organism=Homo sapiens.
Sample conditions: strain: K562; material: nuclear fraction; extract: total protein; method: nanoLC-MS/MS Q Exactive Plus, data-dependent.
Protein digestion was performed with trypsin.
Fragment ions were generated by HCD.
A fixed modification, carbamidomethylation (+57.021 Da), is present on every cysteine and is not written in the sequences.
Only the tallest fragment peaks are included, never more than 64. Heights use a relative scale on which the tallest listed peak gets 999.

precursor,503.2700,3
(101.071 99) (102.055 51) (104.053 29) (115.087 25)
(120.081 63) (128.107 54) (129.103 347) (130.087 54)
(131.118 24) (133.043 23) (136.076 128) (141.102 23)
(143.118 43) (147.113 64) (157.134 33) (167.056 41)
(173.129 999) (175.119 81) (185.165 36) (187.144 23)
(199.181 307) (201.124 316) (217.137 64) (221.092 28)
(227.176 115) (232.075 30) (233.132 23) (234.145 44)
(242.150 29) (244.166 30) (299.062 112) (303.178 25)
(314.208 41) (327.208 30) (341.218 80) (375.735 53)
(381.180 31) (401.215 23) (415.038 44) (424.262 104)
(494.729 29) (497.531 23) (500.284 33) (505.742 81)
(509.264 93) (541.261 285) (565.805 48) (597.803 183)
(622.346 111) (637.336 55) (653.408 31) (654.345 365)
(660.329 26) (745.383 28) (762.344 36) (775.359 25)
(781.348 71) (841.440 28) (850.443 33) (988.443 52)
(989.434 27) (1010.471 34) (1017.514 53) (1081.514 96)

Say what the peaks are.
m/z 101.07: imm. Q
m/z 104.05: imm. M
m/z 129.10: y1-H2O
m/z 130.09: y1-NH3
m/z 133.04: imm. C(cam)
m/z 147.11: y1
m/z 173.13: a2
m/z 199.18: int LI-CO
m/z 201.12: b2
m/z 227.18: int LI
m/z 232.08: int AC
m/z 234.15: y2
m/z 314.21: b3
m/z 381.18: y3
m/z 500.28: b9^2
m/z 505.74: y8^2
m/z 509.26: y9-CH4SO^2
m/z 541.26: y9^2
m/z 565.81: y10-CH4SO^2
m/z 597.80: y10^2
m/z 622.35: y11-CH4SO^2
m/z 637.34: y5
m/z 654.35: y11^2
m/z 850.44: y7
m/z 1010.47: y8
m/z 1017.51: y9-CH4SO
m/z 1081.51: y9

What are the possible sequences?
TVLIACNVKQM[Oxidation]SK (confidence 0.99)

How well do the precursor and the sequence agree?
The m/z calculates to 503.2706, so the error is -1.1 ppm.

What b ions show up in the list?
b2, b3 and b9.

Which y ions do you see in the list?
y1, y2, y3, y5, y7, y8, y9, y10 and y11.